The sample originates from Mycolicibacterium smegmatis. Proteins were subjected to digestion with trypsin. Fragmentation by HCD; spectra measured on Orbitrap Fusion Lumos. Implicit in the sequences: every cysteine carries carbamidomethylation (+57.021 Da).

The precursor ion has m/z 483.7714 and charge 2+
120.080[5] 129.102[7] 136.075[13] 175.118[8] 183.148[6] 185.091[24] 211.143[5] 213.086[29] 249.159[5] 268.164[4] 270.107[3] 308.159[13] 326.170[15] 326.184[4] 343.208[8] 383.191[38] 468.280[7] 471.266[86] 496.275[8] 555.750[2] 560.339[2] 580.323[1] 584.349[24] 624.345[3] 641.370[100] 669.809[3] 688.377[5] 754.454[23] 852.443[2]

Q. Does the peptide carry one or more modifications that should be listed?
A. No, none.

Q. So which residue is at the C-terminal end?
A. That is arginine (R).

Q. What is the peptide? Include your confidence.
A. DPLGIGAPAR, very high, 99%

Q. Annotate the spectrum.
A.
- y7, 641.370
- y5, 471.266
- b4, 383.191
- b2, 213.086
- y6, 584.349
- a2, 185.091
- y8, 754.454
- b3, 326.170
- b3-H2O, 308.159
- y3, 343.208
- b5, 496.275
- y1, 175.118
- a5, 468.280
- int PL-CO, 183.148
- int PL, 211.143
- int PLG, 268.164
- y3-NH3, 326.184

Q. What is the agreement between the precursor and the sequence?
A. By calculation the m/z is 483.7720, which means an error of -1.2 ppm.